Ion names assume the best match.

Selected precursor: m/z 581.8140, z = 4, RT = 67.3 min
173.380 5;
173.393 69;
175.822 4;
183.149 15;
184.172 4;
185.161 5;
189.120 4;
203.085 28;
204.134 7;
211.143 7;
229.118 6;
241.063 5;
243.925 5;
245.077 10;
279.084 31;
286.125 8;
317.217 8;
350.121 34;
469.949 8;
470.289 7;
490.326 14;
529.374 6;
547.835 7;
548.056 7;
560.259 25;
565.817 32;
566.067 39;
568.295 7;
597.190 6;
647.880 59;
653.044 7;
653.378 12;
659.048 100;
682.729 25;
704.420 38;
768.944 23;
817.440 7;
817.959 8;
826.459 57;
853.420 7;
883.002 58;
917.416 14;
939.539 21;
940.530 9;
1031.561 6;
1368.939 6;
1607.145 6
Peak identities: y2 (204.134); y3 (317.217); y5 (529.374); y9 2+ (490.326); y10 2+ (547.835); y12 2+ (647.880); y13 2+ (704.420); y13 3+ (469.949); y14 2+ (768.944); y15 2+ (826.459); y16 2+ (883.002); y17 2+ (939.539); y18 3+ (659.048); y19 3+ (682.729); b2 (279.084); b3 (350.121); b5 (560.259); b8 (917.416); y15-H2O 2+ (817.440); b3-CH4SO (286.125); b8-CH4SO (853.420); precursor-CH4SO 4+ (565.817); PI-CO internal (183.149); MA internal (203.085); PI internal (211.143); LD internal (229.118); DE internal (245.077); PILDE internal (568.295); precursor-CH4SO 4+ isotope (566.067)
Suggested sequence: M[Oxidation]MAPILDEIAEDKKGHLVIGK - 0.65; MM[Oxidation]APILDEIAEDKKGHLVIGK - 0.35
Protein: Thioredoxin (trxA2, A0A0D8FT52) | Location: 38-58 | Observed mass: 2323.227 Da

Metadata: Origin (species): Ferrimicrobium acidiphilum DSM 19497. The digestion used trypsin. The mass spectrometer used was Orbitrap Fusion, with HCD as the fragmentation method.